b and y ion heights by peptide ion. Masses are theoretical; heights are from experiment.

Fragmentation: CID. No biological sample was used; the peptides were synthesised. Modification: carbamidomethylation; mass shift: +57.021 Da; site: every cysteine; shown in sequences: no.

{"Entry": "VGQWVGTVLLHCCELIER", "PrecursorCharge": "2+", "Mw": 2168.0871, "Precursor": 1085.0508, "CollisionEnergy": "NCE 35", "mz": [417.246, 471.235, 530.330, 570.303, 627.325, 659.372, 721.368, 728.373, 800.403, 819.403, 820.390, 827.441, 849.937, 933.474, 940.525, 942.977, 979.434, 997.995, 1007.006, 1035.517, 1053.609, 1116.492, 1190.668, 1229.577, 1342.661, 1350.699, 1441.729, 1510.729, 1542.777, 1599.798, 1639.772, 1698.867, 1752.856, 1865.940, 1994.983], "I": [200, 700, 700, 600, 200, 200, 100, 300, 1500, 1100, 300, 500, 1899, 300, 600, 2600, 4299, 800, 500, 1801, 1100, 10000, 2000, 5698, 7100, 500, 1899, 200, 1100, 5298, 500, 1000, 300, 400, 500], "assignment": ["y3", "b4", "y4", "b5", "b6", "y5", "y11(2+)", "b7", "y13(2+)", "y6", "b14(2+)", "b8", "y14(2+)", "b16(2+)", "b9", "y15(2+)", "y7", "b17(2+)", "y16(2+)", "y17(2+)", "b10", "y8", "b11", "y9", "y10", "b12", "y11", "b13", "y12", "y13", "b14", "y14", "b15", "b16", "b17"]}

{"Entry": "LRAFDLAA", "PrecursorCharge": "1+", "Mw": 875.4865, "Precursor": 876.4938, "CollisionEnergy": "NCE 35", "mz": [270.192, 488.298, 603.325, 716.409, 787.446], "I": [200, 300, 10000, 900, 1300], "assignment": ["b2", "b4", "b5", "b6", "b7"]}

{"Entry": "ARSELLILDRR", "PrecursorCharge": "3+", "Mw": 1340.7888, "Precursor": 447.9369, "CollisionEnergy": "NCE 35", "mz": [158.092, 166.114, 175.119, 223.627, 228.146, 279.156, 280.169, 315.178, 331.220, 335.698, 336.711, 392.240, 393.253, 514.317, 557.304, 557.833, 559.331, 584.346, 670.388, 672.415, 783.472, 785.499, 896.556, 1011.583], "I": [200, 10000, 2700, 200, 400, 100, 600, 400, 1300, 200, 1000, 400, 700, 600, 1801, 3899, 1000, 2700, 3799, 400, 1200, 100, 200, 4600], "assignment": ["b3(2+)", "y2(2+)", "y1", "y3(2+)", "b2", "b5(2+)", "y4(2+)", "b3", "y2", "b6(2+)", "y5(2+)", "b7(2+)", "y6(2+)", "y8(2+)", "b5", "y9(2+)", "y4", "b10(2+)", "b6", "y5", "b7", "y6", "b8", "b9"]}

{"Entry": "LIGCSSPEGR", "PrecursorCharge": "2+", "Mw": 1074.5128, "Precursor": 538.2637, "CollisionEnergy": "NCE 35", "mz": [227.175, 232.140, 284.197, 396.669, 425.180, 444.228, 458.236, 481.722, 531.260, 545.268, 618.292, 632.300, 792.331, 844.387, 849.352, 962.436], "I": [1700, 400, 300, 200, 800, 700, 1801, 1100, 100, 1000, 400, 2600, 800, 300, 10000, 100], "assignment": ["b2", "y2", "b3", "y7(2+)", "y8(2+)", "b4", "y4", "y9(2+)", "b5", "y5", "b6", "y6", "y7", "b8", "y8", "y9"]}